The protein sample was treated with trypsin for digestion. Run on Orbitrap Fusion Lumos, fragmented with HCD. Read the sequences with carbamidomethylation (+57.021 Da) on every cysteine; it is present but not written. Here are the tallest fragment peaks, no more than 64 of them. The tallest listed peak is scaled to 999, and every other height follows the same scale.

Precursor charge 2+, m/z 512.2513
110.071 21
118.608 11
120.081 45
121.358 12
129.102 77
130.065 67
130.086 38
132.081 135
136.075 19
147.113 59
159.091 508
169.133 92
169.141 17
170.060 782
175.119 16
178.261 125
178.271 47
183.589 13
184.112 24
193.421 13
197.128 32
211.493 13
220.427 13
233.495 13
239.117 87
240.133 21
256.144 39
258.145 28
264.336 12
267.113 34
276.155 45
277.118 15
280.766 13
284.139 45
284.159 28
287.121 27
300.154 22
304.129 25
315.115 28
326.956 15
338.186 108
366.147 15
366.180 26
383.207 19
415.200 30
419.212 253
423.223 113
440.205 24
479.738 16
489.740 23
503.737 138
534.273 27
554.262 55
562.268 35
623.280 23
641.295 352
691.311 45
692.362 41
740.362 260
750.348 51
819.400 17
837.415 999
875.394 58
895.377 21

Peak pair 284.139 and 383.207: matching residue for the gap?
The gap comes to 99.068. The residue that fits is valine (V), residue mass 99.068.

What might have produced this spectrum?
WPVSMFEK - very strong

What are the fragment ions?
[(120.08, "F immonium"), (129.10, "y1-H2O"), (130.09, "y1-NH3"), (147.11, "y1"), (159.09, "W immonium"), (169.13, "internal-PV-CO"), (197.13, "internal-PV"), (256.14, "a2"), (258.15, "y2-H2O"), (276.16, "y2"), (277.12, "internal-FE"), (284.14, "b2"), (284.16, "internal-PVS"), (366.15, "internal-SMF"), (383.21, "b3"), (415.20, "internal-PVSM"), (419.21, "y7++"), (423.22, "y3"), (503.74, "precursor-NH3++"), (554.26, "y4"), (562.27, "internal-PVSMF"), (623.28, "y5-H2O"), (641.30, "y5"), (691.31, "internal-PVSMFE"), (740.36, "y6"), (819.40, "y7-H2O"), (837.42, "y7")]

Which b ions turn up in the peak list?
b2 and b3.